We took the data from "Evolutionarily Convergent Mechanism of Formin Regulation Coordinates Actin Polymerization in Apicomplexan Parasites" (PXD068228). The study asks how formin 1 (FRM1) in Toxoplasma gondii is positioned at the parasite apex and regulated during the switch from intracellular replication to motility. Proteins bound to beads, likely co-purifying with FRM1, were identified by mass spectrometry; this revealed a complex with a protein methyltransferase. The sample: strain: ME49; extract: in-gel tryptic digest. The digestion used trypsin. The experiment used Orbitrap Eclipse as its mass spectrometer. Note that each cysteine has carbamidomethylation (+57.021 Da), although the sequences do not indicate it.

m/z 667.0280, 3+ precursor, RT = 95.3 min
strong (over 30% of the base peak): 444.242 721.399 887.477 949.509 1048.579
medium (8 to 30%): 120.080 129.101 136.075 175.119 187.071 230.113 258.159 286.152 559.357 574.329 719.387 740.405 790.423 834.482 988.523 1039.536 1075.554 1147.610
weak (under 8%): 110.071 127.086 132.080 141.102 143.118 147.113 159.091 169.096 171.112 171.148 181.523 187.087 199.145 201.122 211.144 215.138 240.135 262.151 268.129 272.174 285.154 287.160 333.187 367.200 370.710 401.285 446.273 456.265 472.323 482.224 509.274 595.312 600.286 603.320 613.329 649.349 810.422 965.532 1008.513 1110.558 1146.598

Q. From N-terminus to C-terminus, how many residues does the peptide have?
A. Peptide length = 19 residues.

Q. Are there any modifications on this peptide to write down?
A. None to report.

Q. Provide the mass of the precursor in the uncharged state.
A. M = (m/z − 1.00728) × 3 = 1998.062 Da.

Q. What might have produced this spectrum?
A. VWIGLNGLASTPACSAIIR, 90%

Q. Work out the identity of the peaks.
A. 141.102: int PA-CO; 143.118: int IG-CO; 159.091: W immonium; 169.096: int PA; 171.112: int IG; 175.119: y1; 258.159: a2; 285.154: int GLN; 286.152: b2; 401.285: y3; 444.242: y8(2+); 456.265: b4; 472.323: y4; 559.357: y5; 719.387: y6; 740.405: b7; 790.423: y7; 887.477: y8; 988.523: y9; 1075.554: y10; 1146.598: y11; 1147.610: y11 iso1
Likely also present: EGVVDLFQLASR [z=2] - 187.071: b2; 262.151: y2; 333.187: y3; 446.273: y4; 574.329: y5; 721.399: y6; 834.482: y7; 949.509: y8; 1048.579: y9